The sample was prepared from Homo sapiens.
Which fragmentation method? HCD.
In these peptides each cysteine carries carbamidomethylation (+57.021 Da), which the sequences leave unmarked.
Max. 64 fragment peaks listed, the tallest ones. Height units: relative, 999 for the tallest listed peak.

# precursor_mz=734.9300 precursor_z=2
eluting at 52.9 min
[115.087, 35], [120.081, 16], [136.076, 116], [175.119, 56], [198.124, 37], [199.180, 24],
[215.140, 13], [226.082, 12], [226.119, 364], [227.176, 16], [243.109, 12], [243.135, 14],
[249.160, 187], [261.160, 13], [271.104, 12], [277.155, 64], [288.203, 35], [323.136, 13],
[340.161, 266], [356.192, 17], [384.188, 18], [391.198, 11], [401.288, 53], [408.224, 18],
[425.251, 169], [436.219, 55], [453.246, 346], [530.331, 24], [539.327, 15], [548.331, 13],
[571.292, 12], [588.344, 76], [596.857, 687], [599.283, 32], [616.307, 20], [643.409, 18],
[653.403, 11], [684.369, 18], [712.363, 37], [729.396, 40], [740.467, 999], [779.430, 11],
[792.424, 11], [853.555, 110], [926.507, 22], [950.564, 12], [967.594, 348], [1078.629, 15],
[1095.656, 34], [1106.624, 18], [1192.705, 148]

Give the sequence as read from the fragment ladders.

A neutral mass of 1467.845 Da follows from the precursor at m/z 734.9300 with charge 2+.

y-ion series, C-terminus onward, starting at 19.018 (water plus a proton):
y1 175.119: +156.101 = R
y2 288.203: +113.084 = L/I
y3 401.288: +113.085 = L/I
y4 530.331: +129.043 = E
y5 643.409: +113.078 = L/I
y6 740.467: +97.058 = P
y7 853.555: +113.088 = L/I
y8 967.594: +114.039 = N
y9 1095.656: +128.062 = Q
y10 1192.705: +97.049 = P
Whole peptide (MH+) minus the last y ion: 276.15 = a gap consistent with L/I + Y

b series from the N-terminal end, starting value H+ (1.007):
b2 277.155: +276.148 = a gap consistent with L/I + Y
b(n) 616.307: +339.152 = a gap, left open
b(n) 729.396: +113.089 = L/I

Together the steps give [276.148]PQNLPLELLR, with each open stretch written as its mass. Leu and Ile weigh the same, so both are written L.

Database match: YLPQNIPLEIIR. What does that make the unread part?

276.148 = YL (calculated 276.147)
The whole peptide comes to 1467.845 Da, against 1467.845 measured.

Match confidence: 0.99
Explained peaks:
175.119	y1
288.203	y2
401.288	y3
530.331	y4
643.409	y5
740.467	y6
853.555	y7
967.594	y8
1095.656	y9
548.331	y9²⁺
1192.705	y10
596.857	y10²⁺
653.403	y11²⁺
277.155	b2
616.307	b5
729.396	b6
950.564	y8-NH3
1078.629	y9-NH3
539.327	y9-H2O²⁺
588.344	y10-NH3²⁺
599.283	b5-NH3
712.363	b6-NH3
249.160	a2
198.124	int(PQ-CO)
199.180	int(II-CO)
215.140	int(LE-CO)
226.119	int(PQ)
227.176	int(II)
243.109	int(QN)
243.135	int(LE)
340.161	int(PQN)
356.192	int(QNI)
453.246	int(LPQN)
136.076	imm. Y